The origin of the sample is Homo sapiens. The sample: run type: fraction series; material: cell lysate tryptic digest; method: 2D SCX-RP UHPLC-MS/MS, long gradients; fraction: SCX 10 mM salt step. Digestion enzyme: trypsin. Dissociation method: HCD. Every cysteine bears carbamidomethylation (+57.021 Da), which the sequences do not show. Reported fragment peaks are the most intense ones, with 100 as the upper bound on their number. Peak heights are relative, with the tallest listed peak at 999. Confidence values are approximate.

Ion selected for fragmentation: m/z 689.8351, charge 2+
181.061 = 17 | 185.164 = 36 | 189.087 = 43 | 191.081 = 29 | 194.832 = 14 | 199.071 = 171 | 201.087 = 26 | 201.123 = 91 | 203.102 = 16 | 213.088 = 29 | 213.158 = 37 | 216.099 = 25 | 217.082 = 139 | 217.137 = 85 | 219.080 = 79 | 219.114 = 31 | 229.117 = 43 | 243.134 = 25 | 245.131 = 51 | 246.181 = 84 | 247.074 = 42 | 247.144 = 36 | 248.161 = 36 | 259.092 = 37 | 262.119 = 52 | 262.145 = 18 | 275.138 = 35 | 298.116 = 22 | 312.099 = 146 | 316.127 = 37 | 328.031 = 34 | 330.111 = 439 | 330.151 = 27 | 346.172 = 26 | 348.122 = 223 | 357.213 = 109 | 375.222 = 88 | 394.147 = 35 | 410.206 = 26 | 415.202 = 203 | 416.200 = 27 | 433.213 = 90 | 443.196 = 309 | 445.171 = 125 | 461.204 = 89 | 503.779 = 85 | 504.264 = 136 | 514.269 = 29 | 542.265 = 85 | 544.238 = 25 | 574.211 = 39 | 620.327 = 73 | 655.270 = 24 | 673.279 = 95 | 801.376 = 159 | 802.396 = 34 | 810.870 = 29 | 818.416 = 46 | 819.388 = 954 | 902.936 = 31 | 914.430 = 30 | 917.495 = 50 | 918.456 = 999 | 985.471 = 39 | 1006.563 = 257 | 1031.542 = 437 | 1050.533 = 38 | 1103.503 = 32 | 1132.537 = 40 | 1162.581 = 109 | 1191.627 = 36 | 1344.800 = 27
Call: ESMLVEWEQ(deam)VK
Probability: 99%
Modifications: deamidation on Q9 | Formula: C61H95N13O21S | Calculated monoisotopic mass: 1377.6486 Da | Bonds covered: 7 of 10 | Protein match: Nuclear pore complex protein Nup93 (NUP93, Q8N1F7) | Protein's organism: Homo sapiens
Labelled peaks: y2 at 246.18, y3 at 375.22, y4 at 504.26, y6 at 819.39, y7 at 918.46, y8 at 1031.54, y9 at 1162.58, b2 at 217.08, b3 at 348.12, b4 at 461.20, y3-H2O at 357.21, y6-H2O at 801.38, b2-H2O at 199.07, b3-H2O at 330.11, b4-H2O at 443.20, b5-H2O at 542.27, a2 at 189.09, a4 at 433.21, int(LV-CO) at 185.16, int(VE-CO) at 201.12, int(LV) at 213.16, int(ML-CO) at 217.14, int(SM) at 219.08, int(VE) at 229.12, int(ML) at 245.13, int(EQ(deam)) at 259.09, int(EW-H2O) at 298.12, int(EW) at 316.13, int(EWE) at 445.17, int(VEWE) at 544.24, int(EWEQ(deam)) at 574.21